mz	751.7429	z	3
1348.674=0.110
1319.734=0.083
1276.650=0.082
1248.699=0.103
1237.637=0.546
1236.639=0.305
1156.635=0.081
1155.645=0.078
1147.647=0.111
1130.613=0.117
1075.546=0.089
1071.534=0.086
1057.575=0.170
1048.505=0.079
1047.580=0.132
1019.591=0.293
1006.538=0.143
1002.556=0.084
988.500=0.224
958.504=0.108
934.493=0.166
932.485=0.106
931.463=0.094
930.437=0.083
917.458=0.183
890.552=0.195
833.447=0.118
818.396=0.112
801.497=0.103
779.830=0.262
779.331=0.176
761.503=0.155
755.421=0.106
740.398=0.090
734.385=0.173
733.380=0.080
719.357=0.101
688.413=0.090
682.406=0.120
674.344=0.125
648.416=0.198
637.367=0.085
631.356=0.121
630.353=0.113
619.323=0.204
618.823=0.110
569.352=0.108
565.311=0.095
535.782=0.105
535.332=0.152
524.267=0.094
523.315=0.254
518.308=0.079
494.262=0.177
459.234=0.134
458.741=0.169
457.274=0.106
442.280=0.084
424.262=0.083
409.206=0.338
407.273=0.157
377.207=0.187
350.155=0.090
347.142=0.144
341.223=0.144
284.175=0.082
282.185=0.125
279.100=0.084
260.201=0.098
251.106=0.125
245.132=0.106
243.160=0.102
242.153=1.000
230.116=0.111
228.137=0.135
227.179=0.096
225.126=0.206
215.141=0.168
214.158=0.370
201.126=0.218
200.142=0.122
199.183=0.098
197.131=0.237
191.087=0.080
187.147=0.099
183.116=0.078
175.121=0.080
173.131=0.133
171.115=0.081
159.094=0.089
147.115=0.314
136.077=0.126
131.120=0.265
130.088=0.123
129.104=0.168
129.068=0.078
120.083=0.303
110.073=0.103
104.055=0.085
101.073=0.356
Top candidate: QIINNHDVATQEELLQFLK
Match confidence: 99%
Other candidates: -
Modifications: none
Chemical formula: C100H161N27O32
Calculated monoisotopic mass: 2252.1801 Da
Mass error: +11.9 ppm
Bonds covered: 12 of 18
Source protein: Arginine repressor (argR, A0AAW9K2H4)
Position in protein: 12-30
Measured neutral mass: 2252.207 Da
Fragment matches:
101.07  a1
110.07  imm. H
120.08  imm. F
129.10  y1-H2O
130.09  y1-NH3
147.12  y1
214.16  a2
225.13  b2-NH3
242.15  b2
260.20  y2
341.22  internal IIN
407.27  y3
409.21  b7-H2O++
458.74  b8-H2O++
459.23  b8-NH3++
494.26  b9-H2O++
518.31  y4-NH3
535.33  y4
648.42  y5
761.50  y6
818.40  b7-NH3
890.55  y7
917.46  b8-NH3
934.49  b8
988.50  b9-NH3
1002.56  y8-NH3
1006.54  y17++
1019.59  y8
1147.65  y9
1248.70  y10
1319.73  y11

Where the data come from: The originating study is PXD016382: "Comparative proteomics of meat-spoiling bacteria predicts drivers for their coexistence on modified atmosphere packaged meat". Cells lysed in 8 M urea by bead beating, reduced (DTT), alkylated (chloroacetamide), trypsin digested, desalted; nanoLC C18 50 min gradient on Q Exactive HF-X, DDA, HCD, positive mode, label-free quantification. Recorded for this sample: material: bacterial cells; medium: meat simulation medium; time: exponential growth phase. Digestion protease: trypsin. Measured on Q Exactive HF-X (HCD).